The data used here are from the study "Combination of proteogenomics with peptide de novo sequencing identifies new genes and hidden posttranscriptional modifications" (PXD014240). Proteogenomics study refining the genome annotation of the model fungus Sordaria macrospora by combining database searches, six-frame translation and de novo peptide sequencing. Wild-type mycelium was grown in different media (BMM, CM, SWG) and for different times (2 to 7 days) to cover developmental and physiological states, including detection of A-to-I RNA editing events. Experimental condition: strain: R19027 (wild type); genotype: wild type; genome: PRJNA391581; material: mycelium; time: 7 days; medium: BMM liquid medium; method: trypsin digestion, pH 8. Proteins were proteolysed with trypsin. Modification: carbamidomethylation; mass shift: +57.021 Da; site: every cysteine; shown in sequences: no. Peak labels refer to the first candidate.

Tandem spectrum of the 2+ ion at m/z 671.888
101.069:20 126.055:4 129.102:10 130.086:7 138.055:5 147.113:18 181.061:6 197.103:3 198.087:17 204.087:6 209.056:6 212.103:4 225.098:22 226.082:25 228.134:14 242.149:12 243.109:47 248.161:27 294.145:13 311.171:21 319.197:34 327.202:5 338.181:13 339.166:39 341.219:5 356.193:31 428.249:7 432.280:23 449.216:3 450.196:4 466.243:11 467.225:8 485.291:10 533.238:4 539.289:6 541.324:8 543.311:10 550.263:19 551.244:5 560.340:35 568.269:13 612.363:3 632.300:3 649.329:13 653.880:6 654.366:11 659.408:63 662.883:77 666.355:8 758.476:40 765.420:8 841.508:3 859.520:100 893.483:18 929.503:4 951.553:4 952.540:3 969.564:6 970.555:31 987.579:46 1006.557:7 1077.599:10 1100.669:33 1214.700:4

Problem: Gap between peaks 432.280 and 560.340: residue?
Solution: The spacing comes out at 128.060. That corresponds to glutamine (Q), residue mass 128.059.

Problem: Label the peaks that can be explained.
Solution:
129.102,y1-H2O
130.086,y1-NH3
147.113,y1
225.098,b2-H2O
226.082,b2-NH3
228.134,int. NL
242.149,int. LQ
243.109,b2
248.161,y2
319.197,y3
327.202,int. VVQ
338.181,b3-H2O
339.166,b3-NH3
341.219,int. VQI
356.193,b3
428.249,int. QTVV
432.280,y4
466.243,b4-H2O
467.225,b4-NH3
485.291,y9-H2O^2
543.311,y5-NH3
560.340,y5
568.269,b5-NH3
659.408,y6
662.883,parent-H2O^2
666.355,b6-H2O
758.476,y7
765.420,b7-H2O
841.508,y8-H2O
859.520,y8
893.483,b8-H2O
969.564,y9-H2O
970.555,y9-NH3
987.579,y9
1077.599,b10-H2O
1100.669,y10
1214.700,y11

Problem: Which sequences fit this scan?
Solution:
1. QNLQTVVQIATK, 99%

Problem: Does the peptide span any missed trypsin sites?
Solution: Zero.

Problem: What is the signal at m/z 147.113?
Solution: That peak, m/z 147.113, is y1: the last residue (K), charge 1+.